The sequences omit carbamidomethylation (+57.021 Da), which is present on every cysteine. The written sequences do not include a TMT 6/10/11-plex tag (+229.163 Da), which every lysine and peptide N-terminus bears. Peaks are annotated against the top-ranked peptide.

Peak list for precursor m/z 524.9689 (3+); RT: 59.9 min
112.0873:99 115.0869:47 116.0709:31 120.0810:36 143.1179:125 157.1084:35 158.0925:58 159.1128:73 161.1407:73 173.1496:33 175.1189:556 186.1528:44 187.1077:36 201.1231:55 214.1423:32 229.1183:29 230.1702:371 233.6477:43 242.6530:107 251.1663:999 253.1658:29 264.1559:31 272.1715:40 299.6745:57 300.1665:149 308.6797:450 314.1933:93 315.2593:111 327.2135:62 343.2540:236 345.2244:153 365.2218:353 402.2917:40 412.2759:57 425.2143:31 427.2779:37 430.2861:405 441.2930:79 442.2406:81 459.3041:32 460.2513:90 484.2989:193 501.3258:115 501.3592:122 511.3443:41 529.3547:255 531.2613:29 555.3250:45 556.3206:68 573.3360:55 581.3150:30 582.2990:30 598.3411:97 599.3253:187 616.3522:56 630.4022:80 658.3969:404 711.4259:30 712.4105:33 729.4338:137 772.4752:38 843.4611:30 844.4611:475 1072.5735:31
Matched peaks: 175.12 = y1 +R, 501.33 = y4 +GLR, 251.17 = y4²⁺, 616.35 = y5 +N[+0.9840], 308.68 = y5²⁺, 365.22 = y6²⁺ +I, 343.25 = b1 +L, 430.29 = b2 +S, 529.35 = b3 +V, 658.40 = b4 +E, 729.43 = b5 +A, 844.46 = b6 +D, 1072.57 = b8 +IN[+0.9840], 157.11 = y1-H2O, 158.09 = y1-NH3, 314.19 = y2-NH3, 427.28 = y3-NH3, 214.14 = y3-NH3²⁺, 484.30 = y4-NH3, 242.65 = y4-NH3²⁺, 599.33 = y5-NH3, 300.17 = y5-NH3²⁺, 712.41 = y6-NH3, 412.28 = b2-H2O, 511.34 = b3-H2O, 711.43 = b5-H2O, 315.26 = a1, 402.29 = a2, 501.36 = a3, 630.40 = a4, 159.11 = internal-SV-CO, 187.11 = internal-SV, 201.12 = internal-VE-CO, 229.12 = internal-VE, 327.21 = internal-GLR, 442.24 = internal-N[+0.9840]GLR, 112.09 = immonium R-NH3, 230.17 = tag ion
Top candidate: LSVEADIN[+0.9840]GLRR (prob. 0.99)
Elemental formula: C64[13C]4H118N19[15N]O22
Bond coverage: 9 of 11
Precursor neutral mass: 1571.885 Da
Stretches of unproven order: G9-R11

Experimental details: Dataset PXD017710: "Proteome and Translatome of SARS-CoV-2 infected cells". The biological material was derived from Homo sapiens. Recorded for this sample: run type: fraction series; material: cells; fraction: 3. The protease used was trypsin. The spectra come from Q Exactive HF, and fragmentation was by HCD.